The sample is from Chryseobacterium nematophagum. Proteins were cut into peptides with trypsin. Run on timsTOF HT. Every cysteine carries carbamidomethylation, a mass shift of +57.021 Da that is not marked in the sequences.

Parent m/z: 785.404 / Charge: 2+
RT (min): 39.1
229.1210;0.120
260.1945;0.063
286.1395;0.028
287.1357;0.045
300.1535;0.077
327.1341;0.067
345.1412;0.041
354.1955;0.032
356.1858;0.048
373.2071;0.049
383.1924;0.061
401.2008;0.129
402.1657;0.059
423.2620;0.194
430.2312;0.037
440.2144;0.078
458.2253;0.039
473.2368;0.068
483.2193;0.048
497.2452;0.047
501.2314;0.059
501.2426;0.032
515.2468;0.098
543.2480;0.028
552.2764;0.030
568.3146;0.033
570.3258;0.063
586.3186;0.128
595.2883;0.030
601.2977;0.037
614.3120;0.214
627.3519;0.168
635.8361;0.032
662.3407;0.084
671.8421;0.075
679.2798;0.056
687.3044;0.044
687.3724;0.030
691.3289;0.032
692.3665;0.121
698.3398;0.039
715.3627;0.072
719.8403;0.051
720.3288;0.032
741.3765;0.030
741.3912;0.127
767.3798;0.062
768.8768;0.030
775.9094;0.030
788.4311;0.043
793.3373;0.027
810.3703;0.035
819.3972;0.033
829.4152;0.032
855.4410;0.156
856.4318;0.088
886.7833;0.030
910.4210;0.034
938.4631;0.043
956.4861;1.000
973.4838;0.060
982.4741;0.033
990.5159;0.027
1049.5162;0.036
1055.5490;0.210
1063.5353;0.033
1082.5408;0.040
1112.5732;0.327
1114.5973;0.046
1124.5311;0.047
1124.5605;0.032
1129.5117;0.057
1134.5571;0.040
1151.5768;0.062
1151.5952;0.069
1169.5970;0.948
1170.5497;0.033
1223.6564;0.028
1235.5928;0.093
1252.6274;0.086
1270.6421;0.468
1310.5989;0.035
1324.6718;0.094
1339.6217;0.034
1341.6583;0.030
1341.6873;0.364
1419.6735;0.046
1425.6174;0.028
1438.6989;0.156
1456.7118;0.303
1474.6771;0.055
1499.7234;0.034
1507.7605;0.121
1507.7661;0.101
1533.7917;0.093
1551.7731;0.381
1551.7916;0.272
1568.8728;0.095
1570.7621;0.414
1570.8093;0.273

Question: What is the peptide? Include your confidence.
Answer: IDATGGVTNNGFYLK, almost certain, 99%

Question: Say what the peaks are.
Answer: 260.1945 [y2], 423.2620 [y3], 570.3258 [y4], 627.3519 [y5], 741.3912 [y6], 855.4410 [y7], 956.4861 [y8], 1055.5490 [y9], 1112.5732 [y10], 1169.5970 [y11], 1270.6421 [y12], 635.8361 [y12++], 1341.6873 [y13], 1456.7118 [y14], 229.1210 [b2], 300.1535 [b3], 401.2008 [b4], 458.2253 [b5], 515.2468 [b6], 614.3120 [b7], 715.3627 [b8], 829.4152 [b9], 1310.5989 [b13], 938.4631 [y8-H2O], 1151.5768 [y11-H2O], 1252.6274 [y12-H2O], 1324.6718 [y13-NH3], 662.3407 [y13-H2O++], 1438.6989 [y14-H2O], 719.8403 [y14-H2O++], 383.1924 [b4-H2O], 440.2144 [b5-H2O], 497.2452 [b6-H2O], 982.4741 [b11-H2O], 1129.5117 [b12-H2O], 373.2071 [a4], 430.2312 [a5], 586.3186 [a7], 687.3724 [a8], 287.1357 [internal ATGG], 345.1412 [internal DATG]